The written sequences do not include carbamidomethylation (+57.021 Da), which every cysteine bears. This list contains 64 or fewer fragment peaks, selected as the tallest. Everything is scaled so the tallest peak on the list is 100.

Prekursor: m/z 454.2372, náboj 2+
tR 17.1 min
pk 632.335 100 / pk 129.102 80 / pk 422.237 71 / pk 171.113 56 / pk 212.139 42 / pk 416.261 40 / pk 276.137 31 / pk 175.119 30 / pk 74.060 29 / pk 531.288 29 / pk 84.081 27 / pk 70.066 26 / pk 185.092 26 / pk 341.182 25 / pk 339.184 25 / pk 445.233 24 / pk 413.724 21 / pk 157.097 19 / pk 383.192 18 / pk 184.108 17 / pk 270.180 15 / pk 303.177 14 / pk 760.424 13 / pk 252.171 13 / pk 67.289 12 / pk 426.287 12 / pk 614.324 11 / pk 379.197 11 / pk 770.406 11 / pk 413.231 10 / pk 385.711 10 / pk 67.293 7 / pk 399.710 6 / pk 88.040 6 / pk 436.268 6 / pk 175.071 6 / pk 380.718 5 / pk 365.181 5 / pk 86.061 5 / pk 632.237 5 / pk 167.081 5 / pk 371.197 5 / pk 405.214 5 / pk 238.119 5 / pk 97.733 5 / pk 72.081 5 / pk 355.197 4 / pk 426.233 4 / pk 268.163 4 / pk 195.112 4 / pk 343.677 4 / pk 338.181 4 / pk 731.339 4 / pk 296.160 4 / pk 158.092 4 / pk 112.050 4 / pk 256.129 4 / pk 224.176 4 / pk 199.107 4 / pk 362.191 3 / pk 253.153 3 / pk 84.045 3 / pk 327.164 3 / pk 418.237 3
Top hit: M(+15.99)KTDIQR - 99%
Modified residues: oxidation on M1 | Elemental formula: C36H66N12O13S | Explained intensity: 47% | Protein match: ATP-dependent 6-phosphofructokinase, liver type (PFKL, P17858) | Residues: 615-621 | Organism: Homo sapiens | Residues whose order the peaks leave open: none
Assigned peaks: y5 632.34 | precursor-CH4SO^2 422.24 | b2-CH4SO 212.14 | y3 416.26 | b2 276.14 | y1 175.12 | immonium T 74.06 | y4 531.29 | immonium K-NH3 84.08 | precursor-H2O^2 445.23 | y2 303.18 | y6 760.42 | y5-H2O 614.32 | immonium D 88.04 | y6^2 380.72 | y1-NH3 158.09 | immonium Q-NH3 84.05

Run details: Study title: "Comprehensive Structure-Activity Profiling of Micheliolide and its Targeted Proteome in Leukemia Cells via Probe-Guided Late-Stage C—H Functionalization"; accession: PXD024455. In terms of species, the sample is from Homo sapiens. The sample: strain: M9-ENL1; material: cell lysate; extract: neutravidin pull-down with biotinylated micheliolide probe. The digesting enzyme was trypsin. Instrument = Q Exactive Plus; fragmentation = HCD.